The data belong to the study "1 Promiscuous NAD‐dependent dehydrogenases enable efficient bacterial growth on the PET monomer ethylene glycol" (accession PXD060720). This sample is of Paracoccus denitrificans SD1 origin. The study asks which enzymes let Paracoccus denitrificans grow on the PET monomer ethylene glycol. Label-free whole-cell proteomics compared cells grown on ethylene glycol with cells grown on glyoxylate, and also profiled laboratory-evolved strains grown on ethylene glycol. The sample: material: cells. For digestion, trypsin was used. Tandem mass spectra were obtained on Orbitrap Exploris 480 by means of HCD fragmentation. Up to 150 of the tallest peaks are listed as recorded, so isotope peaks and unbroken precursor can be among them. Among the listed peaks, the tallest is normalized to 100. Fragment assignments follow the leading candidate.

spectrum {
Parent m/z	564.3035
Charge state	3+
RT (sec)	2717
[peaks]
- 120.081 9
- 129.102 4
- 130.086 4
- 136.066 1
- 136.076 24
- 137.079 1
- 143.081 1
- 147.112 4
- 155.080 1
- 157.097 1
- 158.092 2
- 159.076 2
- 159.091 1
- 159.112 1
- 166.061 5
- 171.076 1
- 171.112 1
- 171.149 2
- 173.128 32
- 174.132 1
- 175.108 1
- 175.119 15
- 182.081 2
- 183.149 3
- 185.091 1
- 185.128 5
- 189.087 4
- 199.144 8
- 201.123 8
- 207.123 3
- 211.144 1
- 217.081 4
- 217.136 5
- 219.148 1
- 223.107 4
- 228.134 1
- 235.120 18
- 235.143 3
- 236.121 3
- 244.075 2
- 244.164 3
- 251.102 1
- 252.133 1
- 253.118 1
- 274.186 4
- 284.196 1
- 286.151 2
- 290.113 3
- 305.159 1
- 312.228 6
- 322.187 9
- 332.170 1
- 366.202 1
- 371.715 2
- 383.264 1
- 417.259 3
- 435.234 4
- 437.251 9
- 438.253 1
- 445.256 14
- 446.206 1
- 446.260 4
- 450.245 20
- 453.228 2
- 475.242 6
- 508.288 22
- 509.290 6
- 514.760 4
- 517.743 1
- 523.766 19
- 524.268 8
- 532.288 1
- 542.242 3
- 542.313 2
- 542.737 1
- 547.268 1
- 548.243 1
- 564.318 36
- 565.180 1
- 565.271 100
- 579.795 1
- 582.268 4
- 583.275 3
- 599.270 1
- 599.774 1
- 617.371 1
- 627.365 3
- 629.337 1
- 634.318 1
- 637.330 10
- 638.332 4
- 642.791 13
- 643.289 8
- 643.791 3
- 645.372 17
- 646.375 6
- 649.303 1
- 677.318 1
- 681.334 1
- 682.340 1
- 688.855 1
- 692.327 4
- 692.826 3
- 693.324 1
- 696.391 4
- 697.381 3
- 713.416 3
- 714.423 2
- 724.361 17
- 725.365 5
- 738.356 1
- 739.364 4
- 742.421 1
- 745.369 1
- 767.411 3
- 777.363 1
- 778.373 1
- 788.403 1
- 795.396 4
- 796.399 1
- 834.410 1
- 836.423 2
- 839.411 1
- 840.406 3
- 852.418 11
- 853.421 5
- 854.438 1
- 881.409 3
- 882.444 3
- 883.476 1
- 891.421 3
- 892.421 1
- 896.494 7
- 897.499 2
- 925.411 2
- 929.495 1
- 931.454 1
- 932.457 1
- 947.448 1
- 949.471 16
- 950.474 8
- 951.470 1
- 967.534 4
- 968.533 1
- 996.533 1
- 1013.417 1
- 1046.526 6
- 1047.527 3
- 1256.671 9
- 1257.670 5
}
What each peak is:
175.12  y(1) +R
274.19  y(2) +V
437.25  y(3) +Y
508.29  y(4) +A
637.33  y(5) +E
724.36  y(6) +S
795.40  y(7) +A
852.42  y(8) +G
949.47  y(9) +P
475.24  y(9)²⁺
1046.53  y(10) +P
523.77  y(10)²⁺
1256.67  y(12) +PL
201.12  b(2) +SI
435.23  b(4) +PH
532.29  b(5) +P
645.37  b(6) +L
742.42  b(7) +P
371.72  b(7)²⁺
896.49  b(9) +PG
967.53  b(10) +A
158.09  y(1)-NH3
778.37  y(7)-NH3
834.41  y(8)-H2O
931.45  y(9)-H2O
514.76  y(10)-H2O²⁺
688.86  y(13)-NH3²⁺
627.37  b(6)-H2O
173.13  a(2)
155.08  internal PG
159.08  internal AS
183.15  internal IP-CO
189.09  internal SE-CO
207.12  internal PH-CO
211.14  internal IP
217.08  internal SE
235.12  internal PH
252.13  internal PPG
332.17  internal PHP
445.26  internal IPHP
136.08  immonium Y
137.08  immonium Y M+1
174.13  a(2) M+1
236.12  internal PH M+1
438.25  y(3) M+1
446.26  internal IPHP M+1
509.29  y(4) M+1
524.27  y(10)²⁺ M+1
638.33  y(5) M+1
646.38  b(6) M+1
725.37  y(6) M+1
796.40  y(7) M+1
853.42  y(8) M+1
897.50  b(9) M+1
932.46  y(9)-H2O M+1
950.47  y(9) M+1
951.47  y(9) M+2
968.53  b(10) M+1
1047.53  y(10) M+1
1257.67  y(12) M+1
Interpretation: SIPHPLPPGASEAYVR [99%]
Theoretical neutral mass: 1689.8839 Da
Precursor mass error: +2.8 ppm
Taxon: Paracoccus denitrificans